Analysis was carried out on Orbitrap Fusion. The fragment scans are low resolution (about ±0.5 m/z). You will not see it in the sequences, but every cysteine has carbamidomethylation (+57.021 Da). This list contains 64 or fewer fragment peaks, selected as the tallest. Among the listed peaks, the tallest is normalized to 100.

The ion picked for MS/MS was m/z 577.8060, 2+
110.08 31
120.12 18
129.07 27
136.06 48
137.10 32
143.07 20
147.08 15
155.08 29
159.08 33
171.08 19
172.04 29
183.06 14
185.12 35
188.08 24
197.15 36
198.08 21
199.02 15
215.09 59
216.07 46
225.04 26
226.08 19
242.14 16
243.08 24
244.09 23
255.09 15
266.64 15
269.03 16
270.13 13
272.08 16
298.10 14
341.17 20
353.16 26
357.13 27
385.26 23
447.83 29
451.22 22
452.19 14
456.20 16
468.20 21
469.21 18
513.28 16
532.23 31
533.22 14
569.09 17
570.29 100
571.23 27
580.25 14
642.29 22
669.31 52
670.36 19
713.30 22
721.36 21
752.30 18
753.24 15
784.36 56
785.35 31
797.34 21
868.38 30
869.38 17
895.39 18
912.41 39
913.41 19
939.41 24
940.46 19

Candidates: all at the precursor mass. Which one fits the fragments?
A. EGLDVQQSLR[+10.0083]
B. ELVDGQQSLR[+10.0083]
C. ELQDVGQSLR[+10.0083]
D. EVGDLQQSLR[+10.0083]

(C)
The matched b and y ions number 5 for A, 7 for B, 10 for C and 6 for D.

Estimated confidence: high, 99%
Identified fragments:
185.12,y1+ +R[+10.0083]
298.10,y2+ +L
385.26,y3+ +S
513.28,y4+ +Q
570.29,y5+ +G
669.31,y6+ +V
784.36,y7+ +D
912.41,y8+ +Q
243.08,b2+ +EL
642.29,b6+
895.39,y8-NH3+
225.04,b2-H2O+
353.16,b3-H2O+
468.20,b4-H2O+
752.30,b7-H2O+
215.09,a2+
571.23,y5+ isotope
670.36,y6+ isotope
785.35,y7+ isotope
913.41,y8+ isotope